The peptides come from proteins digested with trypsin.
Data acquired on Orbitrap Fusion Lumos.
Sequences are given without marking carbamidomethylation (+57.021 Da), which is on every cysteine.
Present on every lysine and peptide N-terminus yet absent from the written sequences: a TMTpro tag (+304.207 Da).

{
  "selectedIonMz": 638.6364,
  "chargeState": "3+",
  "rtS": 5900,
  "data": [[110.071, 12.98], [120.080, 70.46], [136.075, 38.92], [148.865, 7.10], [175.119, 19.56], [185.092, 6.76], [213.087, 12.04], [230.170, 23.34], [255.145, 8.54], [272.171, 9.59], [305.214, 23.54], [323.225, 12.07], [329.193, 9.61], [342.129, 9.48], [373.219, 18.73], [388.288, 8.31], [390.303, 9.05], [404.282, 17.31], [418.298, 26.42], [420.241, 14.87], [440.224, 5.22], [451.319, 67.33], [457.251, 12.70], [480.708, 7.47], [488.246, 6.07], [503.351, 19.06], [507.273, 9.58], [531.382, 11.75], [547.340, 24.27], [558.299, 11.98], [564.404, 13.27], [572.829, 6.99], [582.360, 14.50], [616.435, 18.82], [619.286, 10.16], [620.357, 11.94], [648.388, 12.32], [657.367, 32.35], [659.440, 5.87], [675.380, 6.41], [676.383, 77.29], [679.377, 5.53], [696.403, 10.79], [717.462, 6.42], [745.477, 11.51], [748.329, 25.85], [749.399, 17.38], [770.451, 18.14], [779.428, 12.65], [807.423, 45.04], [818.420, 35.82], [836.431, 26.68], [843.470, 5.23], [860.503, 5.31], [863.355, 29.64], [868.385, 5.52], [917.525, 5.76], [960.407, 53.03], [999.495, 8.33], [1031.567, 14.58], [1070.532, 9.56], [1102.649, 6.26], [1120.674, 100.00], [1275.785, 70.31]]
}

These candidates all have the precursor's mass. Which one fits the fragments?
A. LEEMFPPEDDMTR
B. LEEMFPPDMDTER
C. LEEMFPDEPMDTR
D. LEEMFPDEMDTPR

D

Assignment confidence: 99%
Ion assignments: [(120.080, "imm. F"), (175.119, "y1"), (255.145, "y2-NH3"), (272.171, "y2"), (305.214, "tag ion"), (342.129, "int. PDE"), (373.219, "y3"), (390.303, "a1"), (418.298, "b1"), (480.708, "y8^2"), (488.246, "y4"), (547.340, "b2"), (619.286, "y5"), (648.388, "a3"), (676.383, "b3"), (748.329, "y6"), (779.428, "a4"), (807.423, "b4"), (863.355, "y7"), (960.407, "y8")]